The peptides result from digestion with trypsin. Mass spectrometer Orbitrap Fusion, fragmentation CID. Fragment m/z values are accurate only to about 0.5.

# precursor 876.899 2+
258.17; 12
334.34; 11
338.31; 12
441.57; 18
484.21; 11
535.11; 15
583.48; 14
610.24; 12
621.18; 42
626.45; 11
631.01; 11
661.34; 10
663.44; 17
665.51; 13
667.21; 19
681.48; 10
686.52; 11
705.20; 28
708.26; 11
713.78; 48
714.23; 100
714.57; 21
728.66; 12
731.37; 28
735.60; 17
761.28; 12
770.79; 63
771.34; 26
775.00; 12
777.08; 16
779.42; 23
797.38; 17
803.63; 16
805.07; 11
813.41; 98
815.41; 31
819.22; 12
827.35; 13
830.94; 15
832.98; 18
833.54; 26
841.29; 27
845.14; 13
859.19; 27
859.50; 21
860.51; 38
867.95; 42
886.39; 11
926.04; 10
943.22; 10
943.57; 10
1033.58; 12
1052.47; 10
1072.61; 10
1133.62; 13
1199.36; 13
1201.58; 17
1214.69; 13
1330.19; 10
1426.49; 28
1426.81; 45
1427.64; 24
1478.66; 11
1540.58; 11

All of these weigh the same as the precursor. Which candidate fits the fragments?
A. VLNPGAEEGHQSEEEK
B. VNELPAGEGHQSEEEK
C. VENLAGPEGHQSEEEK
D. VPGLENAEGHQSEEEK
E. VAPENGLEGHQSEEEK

Candidate A: VLNPGAEEGHQSEEEK.

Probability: 0.99
Marked peaks: [(258.17, "y2-H2O"), (535.11, "b6-NH3"), (621.18, "y5"), (663.44, "b7-H2O"), (665.51, "y12²⁺"), (681.48, "b7"), (714.23, "y13²⁺"), (731.37, "y6-H2O"), (770.79, "y14²⁺"), (827.35, "y15²⁺"), (867.95, "parent-H2O²⁺"), (886.39, "y7"), (943.57, "y8"), (1072.61, "y9"), (1201.58, "y10 or b12-H2O"), (1426.81, "y13"), (1427.64, "y13 iso1"), (1540.58, "y14")]